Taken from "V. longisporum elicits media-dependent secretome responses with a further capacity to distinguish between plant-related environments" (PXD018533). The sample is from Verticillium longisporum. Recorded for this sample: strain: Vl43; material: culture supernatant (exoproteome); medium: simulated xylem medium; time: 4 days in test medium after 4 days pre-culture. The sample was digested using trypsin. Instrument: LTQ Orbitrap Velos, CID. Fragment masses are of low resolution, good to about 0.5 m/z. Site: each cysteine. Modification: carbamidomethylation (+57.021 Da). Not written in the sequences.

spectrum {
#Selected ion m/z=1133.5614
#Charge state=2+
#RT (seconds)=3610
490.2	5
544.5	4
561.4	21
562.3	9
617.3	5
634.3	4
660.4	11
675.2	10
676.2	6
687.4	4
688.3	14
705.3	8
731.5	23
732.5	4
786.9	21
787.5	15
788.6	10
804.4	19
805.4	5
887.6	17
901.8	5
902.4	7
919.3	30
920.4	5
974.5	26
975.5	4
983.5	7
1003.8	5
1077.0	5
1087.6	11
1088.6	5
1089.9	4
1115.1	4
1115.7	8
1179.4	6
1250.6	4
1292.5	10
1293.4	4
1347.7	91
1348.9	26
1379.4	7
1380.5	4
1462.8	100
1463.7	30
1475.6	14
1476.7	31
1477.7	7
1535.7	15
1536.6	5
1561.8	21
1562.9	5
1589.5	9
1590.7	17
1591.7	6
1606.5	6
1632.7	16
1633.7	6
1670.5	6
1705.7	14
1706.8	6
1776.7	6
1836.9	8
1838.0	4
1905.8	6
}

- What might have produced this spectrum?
  NWEGFAVDPYLSGVAVAESVR, 99%

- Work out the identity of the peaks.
  490.2 y4, 544.5 y11^2, 561.4 y5, 562.3 y5 iso1, 634.3 b5, 660.4 y6, 687.4 b6-H2O, 688.3 b6-NH3, 705.3 b6, 731.5 y7, 732.5 y7 iso1, 804.4 b7, 805.4 b7 iso1, 887.6 y9, 902.4 b8-NH3, 919.3 b8, 920.4 b8 iso1, 974.5 y10, 975.5 y10 iso1, 983.5 y19^2, 1087.6 y11, 1088.6 y11 iso1, 1179.4 b10, 1250.6 y12, 1292.5 b11, 1293.4 b11 iso1, 1347.7 y13, 1348.9 y13 iso1, 1462.8 y14, 1463.7 y14 iso1, 1535.7 b14, 1536.6 b14 iso1, 1561.8 y15, 1562.9 y15 iso1, 1632.7 y16, 1633.7 y16 iso1, 1705.7 b16, 1706.8 b16 iso1, 1836.9 y18, 1838.0 y18 iso1, 1905.8 b18

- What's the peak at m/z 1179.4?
  The signal at m/z 1179.4 is annotated b10: the first 10 residues (NWEGFAVDPY), charge 1+.

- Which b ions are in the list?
  b5, b6, b7, b8, b10, b11, b14, b16 and b18.